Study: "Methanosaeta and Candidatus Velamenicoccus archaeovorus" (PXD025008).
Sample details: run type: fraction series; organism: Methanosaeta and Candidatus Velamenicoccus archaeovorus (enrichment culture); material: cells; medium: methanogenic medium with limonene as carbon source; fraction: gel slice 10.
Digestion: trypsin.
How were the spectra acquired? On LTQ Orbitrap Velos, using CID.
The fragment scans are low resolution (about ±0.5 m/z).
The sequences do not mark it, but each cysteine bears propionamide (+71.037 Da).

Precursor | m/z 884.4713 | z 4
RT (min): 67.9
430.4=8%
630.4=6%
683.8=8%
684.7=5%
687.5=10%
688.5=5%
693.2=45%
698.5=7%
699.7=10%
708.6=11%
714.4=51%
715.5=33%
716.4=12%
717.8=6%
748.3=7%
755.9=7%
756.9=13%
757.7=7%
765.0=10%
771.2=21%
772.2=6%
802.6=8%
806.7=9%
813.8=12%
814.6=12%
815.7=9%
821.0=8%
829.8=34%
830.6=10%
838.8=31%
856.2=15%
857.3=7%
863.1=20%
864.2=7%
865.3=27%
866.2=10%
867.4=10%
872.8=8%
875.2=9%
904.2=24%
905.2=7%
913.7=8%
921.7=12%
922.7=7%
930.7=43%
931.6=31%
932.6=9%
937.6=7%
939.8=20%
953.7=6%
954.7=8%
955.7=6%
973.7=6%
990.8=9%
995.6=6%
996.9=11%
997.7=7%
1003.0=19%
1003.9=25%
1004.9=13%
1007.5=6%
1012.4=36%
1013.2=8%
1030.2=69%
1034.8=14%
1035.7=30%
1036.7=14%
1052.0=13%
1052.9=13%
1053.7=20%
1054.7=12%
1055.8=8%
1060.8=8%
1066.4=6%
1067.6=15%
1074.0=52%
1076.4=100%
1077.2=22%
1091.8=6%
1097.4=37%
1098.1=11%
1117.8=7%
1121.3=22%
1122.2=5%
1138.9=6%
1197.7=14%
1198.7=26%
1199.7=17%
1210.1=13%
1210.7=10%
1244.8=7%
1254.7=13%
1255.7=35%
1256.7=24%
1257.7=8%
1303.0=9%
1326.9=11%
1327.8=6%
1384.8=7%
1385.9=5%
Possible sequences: {"RIVATGSGSPVAYGVLEAMYKPGISVEDGTVLAAR": 0.99}
Monoisotopic mass: 3533.8552 Da | Mass error: +0.3 ppm | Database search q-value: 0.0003 | Observed mass: 3533.856 Da | Stretches of unproven order: R1-V11, A12-Y13, G14-V15, P22-I24, S25-V26, G29-V31, A34-R35
Fragment matches: 430.4 (y4), 687.5 (y7), 688.5 (y7 M+1), 693.2 (y14++), 708.6 (b15++), 765.0 (b16++), 802.6 (y8), 829.8 (b17++), 838.8 (y16++), 856.2 (b18-H2O++), 865.3 (b18++), 904.2 (y17++), 921.7 (b19-H2O++), 930.7 (b19++), 939.8 (y18++), 1012.4 (b20++), 1060.8 (y20++), 1074.0 (b32+++), 1076.4 (b21++), 1097.4 (b33+++), 1117.8 (y11), 1138.9 (y22++), 1210.1 (b24++), 1255.7 (y24++), 1303.0 (b26++), 1384.8 (y14), 1385.9 (y14 M+1)